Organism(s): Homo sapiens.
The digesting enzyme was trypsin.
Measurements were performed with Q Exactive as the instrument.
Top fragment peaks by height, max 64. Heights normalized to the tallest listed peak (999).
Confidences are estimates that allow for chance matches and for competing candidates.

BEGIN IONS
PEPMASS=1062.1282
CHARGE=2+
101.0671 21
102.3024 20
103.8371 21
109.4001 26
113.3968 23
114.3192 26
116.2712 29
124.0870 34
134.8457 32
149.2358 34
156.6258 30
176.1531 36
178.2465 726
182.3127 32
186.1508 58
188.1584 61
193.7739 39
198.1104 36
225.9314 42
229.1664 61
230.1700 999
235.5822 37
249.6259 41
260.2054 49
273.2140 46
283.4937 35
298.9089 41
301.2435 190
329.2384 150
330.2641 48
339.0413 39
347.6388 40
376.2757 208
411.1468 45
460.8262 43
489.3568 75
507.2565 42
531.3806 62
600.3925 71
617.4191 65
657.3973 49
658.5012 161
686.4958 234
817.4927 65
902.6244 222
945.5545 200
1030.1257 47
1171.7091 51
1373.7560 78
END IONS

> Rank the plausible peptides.
(+229.16)-VK(+229.16)PFM(+15.99)TGAAEQIK(+229.16)
Match probability: 99%

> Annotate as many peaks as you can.
230.1700 whole tag
301.2435 a1
329.2384 b1
376.2757 y1
489.3568 y2
600.3925 y3-NH3
617.4191 y3
658.5012 a2
686.4958 b2
817.4927 y5
945.5545 y7
1030.1257 precursor-CH4SO++
1373.7560 y11-CH4SO

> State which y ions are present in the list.
y1, y2, y3, y5 and y7.

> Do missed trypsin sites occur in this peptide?
No, none.